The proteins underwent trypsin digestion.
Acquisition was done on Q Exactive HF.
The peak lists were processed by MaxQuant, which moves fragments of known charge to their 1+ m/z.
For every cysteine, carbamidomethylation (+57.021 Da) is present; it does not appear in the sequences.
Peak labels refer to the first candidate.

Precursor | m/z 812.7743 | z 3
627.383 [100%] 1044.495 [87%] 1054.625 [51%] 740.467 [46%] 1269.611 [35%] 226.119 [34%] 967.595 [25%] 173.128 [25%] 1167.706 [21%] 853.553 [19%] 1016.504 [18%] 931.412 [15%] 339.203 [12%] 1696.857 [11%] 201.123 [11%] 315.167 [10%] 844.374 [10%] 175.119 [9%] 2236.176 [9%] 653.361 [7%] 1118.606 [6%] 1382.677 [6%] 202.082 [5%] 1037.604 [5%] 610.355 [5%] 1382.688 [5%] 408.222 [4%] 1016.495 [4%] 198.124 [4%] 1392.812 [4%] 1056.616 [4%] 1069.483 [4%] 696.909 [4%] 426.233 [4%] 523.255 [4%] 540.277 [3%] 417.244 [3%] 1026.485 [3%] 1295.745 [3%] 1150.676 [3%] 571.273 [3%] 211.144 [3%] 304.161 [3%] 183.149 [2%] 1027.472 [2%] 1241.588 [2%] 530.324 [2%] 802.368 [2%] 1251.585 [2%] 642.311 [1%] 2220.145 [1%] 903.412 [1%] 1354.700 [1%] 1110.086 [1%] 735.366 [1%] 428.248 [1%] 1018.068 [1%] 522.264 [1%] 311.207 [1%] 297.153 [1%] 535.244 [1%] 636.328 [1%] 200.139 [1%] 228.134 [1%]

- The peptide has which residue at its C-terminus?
  Arginine, symbol R.

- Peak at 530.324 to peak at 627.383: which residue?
  The difference is 97.059, which corresponds to proline (P), residue mass 97.053.

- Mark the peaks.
  y1 at 175.119 | y2 at 304.161 | y3 at 417.244 | y4 at 530.324 | y5 at 627.383 | y6 at 740.467 | y7 at 853.553 | y8 at 967.595 | y9 at 1054.625 | y10 at 1167.706 | y12 at 1392.812 | y12^2+ at 696.909 | y19 at 2236.176 | y19^2+ at 1118.606 | b2 at 201.123 | b7 at 802.368 | b8 at 931.412 | b9 at 1044.495 | b10^2+ at 571.273 | b11 at 1269.611 | b12 at 1382.688 | b13^2+ at 735.366 | b15 at 1696.857 | y5-NH3 at 610.355 | y9-NH3 at 1037.604 | y10-NH3 at 1150.676 | y19-NH3^2+ at 1110.086 | b9-H2O at 1026.485 | b9-NH3 at 1027.472 | b11-H2O at 1251.585 | a2 at 173.128 | a8 at 903.412 | a9 at 1016.504 | a12 at 1354.700 | internal LP-CO at 183.149 | internal PQ-CO at 198.124 | internal NL-CO at 200.139 | internal SN at 202.082 | internal LP at 211.144 | internal PQ at 226.119 | internal NL at 228.134 | internal ISN-H2O at 297.153 | internal ISN at 315.167 | internal LPQ at 339.203 | internal PQIS at 426.233 | internal ISNL at 428.248 | internal PQISN at 540.277 | internal PQISNL at 653.361

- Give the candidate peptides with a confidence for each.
  SLSDQDRELPQISNLLPLLER
Confidence in the match: confident

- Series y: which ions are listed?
  y1, y2, y3, y4, y5, y6, y7, y8, y9, y10, y12 and y19.

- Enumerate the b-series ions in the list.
  b2, b7, b8, b9, b10, b11, b12, b13 and b15.

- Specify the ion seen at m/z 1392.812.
  The peak at m/z 1392.812 comes from y12, that is, the last 12 residues (PQISNLLPLLER), charge 1+.